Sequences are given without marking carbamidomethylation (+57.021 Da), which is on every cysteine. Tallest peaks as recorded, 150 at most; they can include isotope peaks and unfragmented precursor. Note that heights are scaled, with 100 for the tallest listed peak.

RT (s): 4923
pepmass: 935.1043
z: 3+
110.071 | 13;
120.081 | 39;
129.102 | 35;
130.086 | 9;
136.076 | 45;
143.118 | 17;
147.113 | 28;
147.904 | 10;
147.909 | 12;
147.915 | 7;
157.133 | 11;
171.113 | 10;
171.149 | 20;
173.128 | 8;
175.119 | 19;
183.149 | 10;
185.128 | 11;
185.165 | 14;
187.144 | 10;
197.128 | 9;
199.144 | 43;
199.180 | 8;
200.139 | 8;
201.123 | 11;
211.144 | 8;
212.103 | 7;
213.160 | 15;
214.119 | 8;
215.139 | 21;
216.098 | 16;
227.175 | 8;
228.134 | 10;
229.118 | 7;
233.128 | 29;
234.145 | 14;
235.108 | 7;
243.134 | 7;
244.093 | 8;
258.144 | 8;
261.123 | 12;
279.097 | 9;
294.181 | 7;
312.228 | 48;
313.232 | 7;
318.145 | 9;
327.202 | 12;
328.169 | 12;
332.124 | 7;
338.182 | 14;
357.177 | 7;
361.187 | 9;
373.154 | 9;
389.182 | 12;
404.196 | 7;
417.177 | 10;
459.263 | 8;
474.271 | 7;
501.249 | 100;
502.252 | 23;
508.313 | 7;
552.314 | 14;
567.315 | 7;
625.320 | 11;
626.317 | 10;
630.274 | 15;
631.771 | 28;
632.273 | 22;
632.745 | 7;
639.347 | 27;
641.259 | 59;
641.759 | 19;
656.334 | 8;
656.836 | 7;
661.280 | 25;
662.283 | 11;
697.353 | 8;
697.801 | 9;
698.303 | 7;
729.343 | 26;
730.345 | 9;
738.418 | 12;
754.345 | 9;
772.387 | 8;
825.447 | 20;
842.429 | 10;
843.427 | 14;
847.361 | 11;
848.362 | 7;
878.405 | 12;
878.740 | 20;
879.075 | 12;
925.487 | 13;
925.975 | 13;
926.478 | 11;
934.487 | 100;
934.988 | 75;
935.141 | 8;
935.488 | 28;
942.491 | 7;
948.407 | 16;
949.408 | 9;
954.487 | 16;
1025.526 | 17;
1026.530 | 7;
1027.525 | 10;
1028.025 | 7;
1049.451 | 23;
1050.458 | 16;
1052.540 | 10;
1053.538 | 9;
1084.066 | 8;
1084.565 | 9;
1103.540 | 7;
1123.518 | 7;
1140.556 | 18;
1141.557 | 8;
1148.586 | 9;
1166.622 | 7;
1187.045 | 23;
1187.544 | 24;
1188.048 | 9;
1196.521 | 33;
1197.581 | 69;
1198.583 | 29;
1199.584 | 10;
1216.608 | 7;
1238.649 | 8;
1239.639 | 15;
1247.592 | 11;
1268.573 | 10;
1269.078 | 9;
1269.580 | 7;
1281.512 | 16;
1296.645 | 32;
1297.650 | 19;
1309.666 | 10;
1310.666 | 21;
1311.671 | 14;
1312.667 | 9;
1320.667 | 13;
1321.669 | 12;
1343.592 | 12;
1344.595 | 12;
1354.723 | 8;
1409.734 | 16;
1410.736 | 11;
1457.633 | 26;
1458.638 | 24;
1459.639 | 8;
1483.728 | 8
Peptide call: GIPYGAFNYTYHYDNAIAFYLDSK (prob. 90%)
PTMs: none | Error: -2.0 ppm | Backbone bonds with an ion: 8 of 23 | Source protein: Outer membrane protein (SMUL_1271, A0AA86AMV4) | Protein positions: 58-81 | Organism: Sulfurospirillum multivorans | Observed mass: 2802.291 Da | Order taken from the database: G1-I2, G5-I17, Y20-D22
Ions assigned: 136.08 [Y immonium], 120.08 [F immonium], 129.10 [y_1-H2O], 147.11 [y_1], 1187.54 [y_20 2+ isotope], 1187.05 [y_20 2+], 878.74 [y_22 3+ isotope], 143.12 [a_2], 234.15 [y_2], 843.43 [y_7], 110.07 [H immonium], 878.41 [y_22 3+], 879.08 [y_22 3+ 2nd isotope], 625.32 [y_5], 1268.57 [y_21 2+], 171.11 [b_2], 130.09 [y_1-NH3], 1269.08 [y_21 2+ isotope], 1188.05 [y_20 2+ 2nd isotope], 772.39 [y_6], 1269.58 [y_21 2+ 2nd isotope]

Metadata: The study's record names Sulfurospirillum multivorans and Sulfurospirillum cavolei NBRC 109482. Sample conditions: material: cells; extract: crude extract, short SDS gel cleanup. Digestion protease: trypsin. Precursors were fragmented using HCD; instrument: Orbitrap Fusion.